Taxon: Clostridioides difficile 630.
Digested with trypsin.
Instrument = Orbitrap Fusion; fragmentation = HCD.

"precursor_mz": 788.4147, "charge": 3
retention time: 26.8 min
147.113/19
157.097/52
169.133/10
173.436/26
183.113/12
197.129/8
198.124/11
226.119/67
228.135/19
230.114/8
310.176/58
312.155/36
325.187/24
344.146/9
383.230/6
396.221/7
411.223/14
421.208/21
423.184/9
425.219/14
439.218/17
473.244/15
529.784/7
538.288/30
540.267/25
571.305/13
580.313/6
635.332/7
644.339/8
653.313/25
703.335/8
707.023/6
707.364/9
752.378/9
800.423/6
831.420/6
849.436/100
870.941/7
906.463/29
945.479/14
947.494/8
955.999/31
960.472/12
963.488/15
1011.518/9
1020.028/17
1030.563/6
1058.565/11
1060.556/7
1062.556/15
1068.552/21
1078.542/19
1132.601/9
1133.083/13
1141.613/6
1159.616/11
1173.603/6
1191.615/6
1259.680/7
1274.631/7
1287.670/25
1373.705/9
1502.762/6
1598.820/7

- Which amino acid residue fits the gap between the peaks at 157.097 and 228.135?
  The distance between the peaks is 71.038, which fits the residue mass of alanine (A), 71.037.

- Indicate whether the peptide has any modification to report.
  Negative.

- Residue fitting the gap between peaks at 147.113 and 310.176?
  The peaks are 163.063 apart, matching tyrosine (Y) with residue mass 163.063.

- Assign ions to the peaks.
  y1 +K 147.11, y2 +Y 310.18, y3 +E 439.22, y4 +V 538.29, y5 +D 653.31, y6 +V 752.38, y7 +P 849.44, y7^2+ 425.22, y9 +TQ 1078.54, y10 +I 1191.62, y14^2+ 870.94, y15^2+ +A 906.46, y16^2+ +V 956.00, y17^2+ +Q 1020.03, y18^2+ +P 1068.55, b2 +VG 157.10, b3 +A 228.14, b4 +P 325.19, y3-H2O 421.21, y7-H2O 831.42, y8-NH3 960.47, y17-NH3^2+ 1011.52, int(PV-CO) 169.13, int(PV) 197.13, int(PQ-CO) 198.12, int(PQ) 226.12, int(TQ) 230.11, int(PVD) 312.16, int(DVE) 344.15, int(PVDV) 411.22, int(PVDVE) 540.27, int(PVDVEY) 703.34

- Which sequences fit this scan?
  VGAPQVAYRETITQPVDVEYK (confident, 99%)

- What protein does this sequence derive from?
  Elongation factor G (fusA, Q18CF4), residues 473 to 493.

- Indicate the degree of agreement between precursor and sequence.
  Theoretical m/z = 788.4129, thus error = +2.3 ppm.